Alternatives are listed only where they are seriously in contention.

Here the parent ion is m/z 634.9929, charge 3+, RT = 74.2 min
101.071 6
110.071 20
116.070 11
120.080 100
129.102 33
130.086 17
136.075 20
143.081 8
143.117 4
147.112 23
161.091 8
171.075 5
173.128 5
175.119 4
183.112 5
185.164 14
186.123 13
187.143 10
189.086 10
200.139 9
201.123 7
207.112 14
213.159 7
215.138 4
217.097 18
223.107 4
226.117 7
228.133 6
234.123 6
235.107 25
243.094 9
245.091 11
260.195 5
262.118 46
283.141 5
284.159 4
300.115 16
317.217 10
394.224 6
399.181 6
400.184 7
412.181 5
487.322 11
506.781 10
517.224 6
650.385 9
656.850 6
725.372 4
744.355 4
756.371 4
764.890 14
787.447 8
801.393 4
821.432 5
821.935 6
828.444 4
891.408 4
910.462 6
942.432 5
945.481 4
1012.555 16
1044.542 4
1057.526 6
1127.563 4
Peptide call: FNLSEGKDPQHYGIGLK (99%)
Modified residues: none
Calculated mass: 1901.9636 Da
Precursor mass error: -3.5 ppm
Matched intensity: 64%
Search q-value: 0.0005
Ions assigned:
m/z 147.112: y1+ +K
m/z 260.195: y2+ +L
m/z 317.217: y3+ +G
m/z 487.322: y5+ +GI
m/z 650.385: y6+ +Y
m/z 787.447: y7+ +H
m/z 394.224: y7++
m/z 1012.555: y9+ +PQ
m/z 506.781: y9++
m/z 656.850: y12++ +GKD
m/z 764.890: y14++ +SE
m/z 821.432: y15++ +L
m/z 262.118: b2+ +FN
m/z 891.408: b8+
m/z 129.102: y1-H2O+
m/z 130.086: y1-NH3+
m/z 756.371: y14-NH3++
m/z 245.091: b2-NH3+
m/z 234.123: a2+
m/z 173.128: int(LS-CO)
m/z 183.112: int(LS-H2O)
m/z 186.123: int(GK)
m/z 200.139: int(NL-CO)
m/z 201.123: int(LS)
m/z 226.117: int(PQ)
m/z 228.133: int(NL)
m/z 101.071: imm(Q)
m/z 110.071: imm(H)
m/z 120.080: imm(F)
m/z 136.075: imm(Y)
m/z 821.935: y15++ isotope

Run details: Enzymatic digestion was performed using trypsin. Spectra were acquired by HCD fragmentation; the instrument was Q Exactive.